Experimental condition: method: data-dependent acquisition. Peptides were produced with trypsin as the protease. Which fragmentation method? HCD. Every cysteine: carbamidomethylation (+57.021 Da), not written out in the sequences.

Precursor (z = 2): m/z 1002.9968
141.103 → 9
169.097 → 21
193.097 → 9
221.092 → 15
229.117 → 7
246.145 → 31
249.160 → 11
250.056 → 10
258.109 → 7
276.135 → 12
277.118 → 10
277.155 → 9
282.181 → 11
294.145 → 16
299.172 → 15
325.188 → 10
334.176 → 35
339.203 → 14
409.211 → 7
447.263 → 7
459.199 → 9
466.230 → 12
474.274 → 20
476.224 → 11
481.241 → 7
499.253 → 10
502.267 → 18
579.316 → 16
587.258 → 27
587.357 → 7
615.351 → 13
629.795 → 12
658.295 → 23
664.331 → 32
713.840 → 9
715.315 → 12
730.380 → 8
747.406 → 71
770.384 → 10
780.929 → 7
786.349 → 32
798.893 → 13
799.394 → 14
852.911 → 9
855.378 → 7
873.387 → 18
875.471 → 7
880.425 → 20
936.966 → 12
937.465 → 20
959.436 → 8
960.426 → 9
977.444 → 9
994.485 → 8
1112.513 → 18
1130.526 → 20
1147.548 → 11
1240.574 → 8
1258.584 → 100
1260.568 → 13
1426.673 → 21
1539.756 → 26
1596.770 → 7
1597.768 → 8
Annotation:
mz,ion
246.145,y2 +LN
409.211,y3 +Y
466.230,y4 +G
579.316,y5 +L
747.406,y7 +PA
875.471,y8 +Q
459.199,b4
587.258,b5 +Q
658.295,b6 +A
715.315,b7 +G
786.349,b8 +A
873.387,b9 +S
960.426,b10 +S
1130.526,b11 +K[+42.0106]
1258.584,b12 +Q
629.795,b12 2+
1426.673,b14 +PA
713.840,b14 2+
1539.756,b15 +L
770.384,b15 2+
1596.770,b16 +G
798.893,b16 2+
880.425,b17 2+ +Y
936.966,b18 2+ +L
229.117,y2-NH3
730.380,y7-NH3
855.378,b9-H2O
1112.513,b11-H2O
1240.574,b12-H2O
294.145,a3
994.485,precursor-NH3 2+
141.103,PA-CO internal
169.097,PA internal
193.097,GY-CO internal
221.092,GY internal
249.160,YL-CO internal
277.155,YL internal
282.181,PAL internal
299.172,K[+42.0106]Q internal
334.176,LGY internal
339.203,PALG internal
447.263,LGYL internal
502.267,PALGY internal
615.351,PALGYL internal
799.394,b16 2+ M+1
937.465,b18 2+ M+1
1597.768,b16 M+1
Top hit: SFSHQAGASSK[+42.0106]QPALGYLN
Reliability: 90%
Mods: acetylation on K11 | Molecular formula: C88H133N25O29 | Calculated mass: 2003.9701 Da | Precursor mass error: +4.5 ppm | Intensity explained: 81% | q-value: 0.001 | Observed mass: 2003.979 Da | Order not fixed by the main ion series: S1-H4, P13-A14